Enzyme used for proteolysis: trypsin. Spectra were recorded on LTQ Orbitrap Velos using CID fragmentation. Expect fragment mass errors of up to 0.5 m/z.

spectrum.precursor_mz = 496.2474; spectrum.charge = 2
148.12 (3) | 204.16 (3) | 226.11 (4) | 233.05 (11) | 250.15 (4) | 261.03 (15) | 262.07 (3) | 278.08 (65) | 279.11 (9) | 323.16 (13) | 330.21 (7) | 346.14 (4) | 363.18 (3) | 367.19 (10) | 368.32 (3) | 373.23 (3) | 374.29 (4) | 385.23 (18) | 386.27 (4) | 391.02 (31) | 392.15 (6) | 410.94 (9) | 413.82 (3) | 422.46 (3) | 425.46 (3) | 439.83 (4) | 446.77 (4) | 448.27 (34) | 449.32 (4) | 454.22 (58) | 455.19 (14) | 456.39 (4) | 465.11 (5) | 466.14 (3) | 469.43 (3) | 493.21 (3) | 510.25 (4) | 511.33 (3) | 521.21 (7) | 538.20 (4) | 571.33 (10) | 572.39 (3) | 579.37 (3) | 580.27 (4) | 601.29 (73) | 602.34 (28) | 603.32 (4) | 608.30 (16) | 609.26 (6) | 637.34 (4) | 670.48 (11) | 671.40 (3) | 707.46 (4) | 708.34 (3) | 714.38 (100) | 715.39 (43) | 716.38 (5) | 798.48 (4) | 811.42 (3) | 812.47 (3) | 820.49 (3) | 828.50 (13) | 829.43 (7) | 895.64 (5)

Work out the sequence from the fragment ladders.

For the precursor at m/z 496.2474 in charge state 2+, the neutral mass is 990.480 Da.

y series, C-terminal end first, starting from the mass of water plus a proton (19.018):
y2 204.16: +185.14 = a gap (could be A + N, or G + K/Q, in either order)
y3 367.19: +163.03 = Y
y4 454.22: +87.03 = S
y5 601.29: +147.07 = F
y6 714.38: +113.09 = L/I
y7 828.50: +114.12 = N
How far from the last y ion to MH+? 162.99 = Y

b series read N-terminus first; origin at a proton (1.007):
b2 278.08: +277.07 = a gap (could be N + Y, in either order)
b3 391.02: +112.94 = L/I
b4 538.20: +147.18 = F

Together the steps give YNLFSY[gap 185.14], with each open stretch written as its mass. I and L are not distinguished.

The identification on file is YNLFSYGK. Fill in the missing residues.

The gap of 185.14 is GK, calculated 185.116.
The whole peptide comes to 990.481 Da, against 990.480 measured.

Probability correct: 99%
Fragment annotation: 204.16 -> y2, 250.15 -> a2, 261.03 -> b2-NH3, 278.08 -> b2, 363.18 -> a3, 367.19 -> y3, 368.32 -> y3 13C, 373.23 -> b3-H2O, 374.29 -> b3-NH3, 391.02 -> b3, 392.15 -> b3 13C, 454.22 -> y4, 455.19 -> y4 13C, 510.25 -> a4, 521.21 -> b4-NH3, 538.20 -> b4, 601.29 -> y5, 602.34 -> y5 13C, 608.30 -> b5-NH3, 609.26 -> b5-NH3 13C, 714.38 -> y6, 715.39 -> y6 13C, 811.42 -> y7-NH3, 828.50 -> y7, 829.43 -> y7 13C